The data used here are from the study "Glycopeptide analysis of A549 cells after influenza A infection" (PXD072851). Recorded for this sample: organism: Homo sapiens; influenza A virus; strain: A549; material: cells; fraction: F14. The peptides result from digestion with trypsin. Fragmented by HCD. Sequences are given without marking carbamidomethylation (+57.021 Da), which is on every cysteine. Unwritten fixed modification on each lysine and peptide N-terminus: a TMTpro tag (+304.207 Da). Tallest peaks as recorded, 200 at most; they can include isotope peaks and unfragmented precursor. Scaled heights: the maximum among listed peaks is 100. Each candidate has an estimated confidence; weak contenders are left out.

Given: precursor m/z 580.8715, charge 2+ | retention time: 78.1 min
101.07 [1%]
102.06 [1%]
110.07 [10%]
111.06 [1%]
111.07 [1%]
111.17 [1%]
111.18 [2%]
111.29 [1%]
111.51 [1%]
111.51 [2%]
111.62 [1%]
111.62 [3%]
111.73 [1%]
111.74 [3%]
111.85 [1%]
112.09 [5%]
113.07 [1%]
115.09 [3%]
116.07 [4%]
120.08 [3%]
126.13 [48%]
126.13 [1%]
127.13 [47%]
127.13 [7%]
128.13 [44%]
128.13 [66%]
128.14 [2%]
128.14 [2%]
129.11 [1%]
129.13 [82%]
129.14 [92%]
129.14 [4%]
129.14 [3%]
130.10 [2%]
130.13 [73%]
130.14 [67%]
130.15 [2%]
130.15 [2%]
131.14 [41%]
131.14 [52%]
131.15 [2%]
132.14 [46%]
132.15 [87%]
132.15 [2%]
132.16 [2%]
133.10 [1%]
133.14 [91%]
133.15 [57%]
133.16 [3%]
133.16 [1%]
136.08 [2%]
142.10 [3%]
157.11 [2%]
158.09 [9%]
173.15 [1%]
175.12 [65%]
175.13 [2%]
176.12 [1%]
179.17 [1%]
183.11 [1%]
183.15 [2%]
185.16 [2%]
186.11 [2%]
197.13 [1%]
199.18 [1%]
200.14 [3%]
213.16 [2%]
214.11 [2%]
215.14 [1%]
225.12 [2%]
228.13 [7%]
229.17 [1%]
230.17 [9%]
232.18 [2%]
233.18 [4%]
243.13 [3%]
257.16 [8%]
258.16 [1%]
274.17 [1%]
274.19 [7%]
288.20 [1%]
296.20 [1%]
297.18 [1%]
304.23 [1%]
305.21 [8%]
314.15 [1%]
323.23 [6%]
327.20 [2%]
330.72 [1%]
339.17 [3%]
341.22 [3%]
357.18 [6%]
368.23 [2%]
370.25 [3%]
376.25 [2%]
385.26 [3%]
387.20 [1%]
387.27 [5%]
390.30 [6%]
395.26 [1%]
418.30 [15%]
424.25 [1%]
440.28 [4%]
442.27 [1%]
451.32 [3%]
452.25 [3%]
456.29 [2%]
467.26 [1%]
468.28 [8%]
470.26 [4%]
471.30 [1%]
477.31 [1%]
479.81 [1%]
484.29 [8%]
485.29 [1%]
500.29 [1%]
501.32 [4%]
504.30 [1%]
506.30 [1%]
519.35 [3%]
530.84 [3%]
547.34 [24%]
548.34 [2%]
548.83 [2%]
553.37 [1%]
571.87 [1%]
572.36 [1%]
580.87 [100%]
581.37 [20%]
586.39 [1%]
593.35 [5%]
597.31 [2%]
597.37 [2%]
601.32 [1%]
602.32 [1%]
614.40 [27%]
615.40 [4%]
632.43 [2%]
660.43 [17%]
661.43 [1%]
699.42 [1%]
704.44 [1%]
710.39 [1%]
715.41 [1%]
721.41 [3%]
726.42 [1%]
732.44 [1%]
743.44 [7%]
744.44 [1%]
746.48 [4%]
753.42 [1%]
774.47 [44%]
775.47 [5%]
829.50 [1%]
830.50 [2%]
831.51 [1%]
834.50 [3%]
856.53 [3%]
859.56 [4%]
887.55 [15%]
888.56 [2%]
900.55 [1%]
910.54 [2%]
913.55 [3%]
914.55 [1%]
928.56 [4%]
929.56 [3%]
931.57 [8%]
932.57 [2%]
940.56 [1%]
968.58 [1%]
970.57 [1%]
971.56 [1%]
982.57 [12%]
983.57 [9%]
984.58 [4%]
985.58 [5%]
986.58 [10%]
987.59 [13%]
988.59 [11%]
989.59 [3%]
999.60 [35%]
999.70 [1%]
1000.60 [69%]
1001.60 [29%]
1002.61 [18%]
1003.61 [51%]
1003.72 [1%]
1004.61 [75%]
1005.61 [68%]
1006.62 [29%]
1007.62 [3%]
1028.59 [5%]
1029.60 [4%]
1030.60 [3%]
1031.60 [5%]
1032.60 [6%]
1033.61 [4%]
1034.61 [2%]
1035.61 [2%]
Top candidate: LELNLVR
Confidence: 99%
Modified residues: only the fixed ones
Calculated mass: 1159.7249 Da
Error: +3.0 ppm
Bonds covered: 6 of 6
Protein: Vesicle transport protein USE1 (USE1, Q9NZ43)
Organism: Homo sapiens
Measured neutral mass: 1159.728 Da
Stretches of unproven order: none
Fragment assignments:
y1 +R 175.12
y2 +V 274.19
y3 +L 387.27
y4 +N 501.32
y5 +L 614.40
y6 +E 743.44
b1 +L 418.30
b2 +E 547.34
b3 +L 660.43
b4 +N 774.47
b5 +L 887.55
y1-H2O 157.11
y1-NH3 158.09
y2-NH3 257.16
y3-NH3 370.25
y4-NH3 484.29
y5-NH3 597.37
y6-NH3 726.42
a1 390.30
a2 519.35
a3 632.43
a4 746.48
a5 859.56
prec-H2O++ 571.87
prec++ 580.87
int(NLV) 327.20
int(ELN-H2O) 339.17
int(LNL) 341.22
int(ELN) 357.18
int(ELNL) 470.26
imm(E) 102.06
imm(R-NH3) 112.09
imm(R) 129.11
intact tag 305.21
reporter 126.13
reporter 126.13
reporter 127.13
reporter 127.13
reporter 128.13
reporter 128.13
reporter 128.14
reporter 128.14
reporter 129.13
reporter 129.14
reporter 129.14
reporter 129.14
reporter 130.13
reporter 130.14
reporter 130.15
reporter 130.15
reporter 131.14
reporter 131.14
reporter 131.15
reporter 132.14
reporter 132.15
reporter 132.15
reporter 133.14
reporter 133.15
reporter 133.16
y1 isotope 176.12
y4-NH3 isotope 485.29
b2 isotope 548.34
prec++ isotope 581.37
y5 isotope 615.40
b3 isotope 661.43
y6 isotope 744.44
b4 isotope 775.47
b5 isotope 888.56